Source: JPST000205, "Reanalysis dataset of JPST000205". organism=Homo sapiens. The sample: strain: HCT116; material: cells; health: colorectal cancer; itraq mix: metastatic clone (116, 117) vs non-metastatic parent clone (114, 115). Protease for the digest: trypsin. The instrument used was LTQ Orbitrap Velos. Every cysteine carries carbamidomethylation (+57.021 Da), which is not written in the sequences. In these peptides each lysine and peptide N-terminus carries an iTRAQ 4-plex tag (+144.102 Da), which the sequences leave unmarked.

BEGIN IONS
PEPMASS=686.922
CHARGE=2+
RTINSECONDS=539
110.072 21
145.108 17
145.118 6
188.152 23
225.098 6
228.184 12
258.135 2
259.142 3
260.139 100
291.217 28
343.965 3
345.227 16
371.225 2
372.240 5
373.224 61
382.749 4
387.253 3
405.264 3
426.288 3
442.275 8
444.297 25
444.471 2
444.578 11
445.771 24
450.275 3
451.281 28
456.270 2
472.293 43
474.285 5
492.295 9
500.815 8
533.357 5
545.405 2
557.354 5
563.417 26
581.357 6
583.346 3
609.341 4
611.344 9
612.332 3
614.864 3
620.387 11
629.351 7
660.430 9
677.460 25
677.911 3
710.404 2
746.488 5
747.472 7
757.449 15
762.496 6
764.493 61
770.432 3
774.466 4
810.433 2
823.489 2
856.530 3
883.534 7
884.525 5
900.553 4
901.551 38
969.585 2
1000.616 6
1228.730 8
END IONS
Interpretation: DLVHSNKK
Confidence in the match: 99%
Theoretical neutral mass: 1371.8200 Da
Matched intensity: 73%
Organism: Homo sapiens
Observed mass: 1371.829 Da
Order taken from the database: none
Labelled peaks: 110.072: Imm-H, 145.108: cleaved tag, 225.098: int(HS), 260.139: b1, 291.217: y1, 345.227: a2, 373.224: b2, 382.749: y4(2+), 387.253: int(NK), 442.275: y5-H2O(2+), 444.297: a3, 451.281: y5(2+), 456.270: int(SNK-H2O), 472.293: b3, 474.285: int(SNK), 500.815: y6(2+), 545.405: y2-H2O, 557.354: y7(2+), 563.417: y2, 611.344: int(HSNK), 660.430: y3-NH3, 677.460: y3, 677.911: p-H2O(2+), 746.488: y4-H2O, 747.472: y4-NH3, 764.493: y4, 810.433: b6, 884.525: y5-NH3, 901.551: y5, 1000.616: y6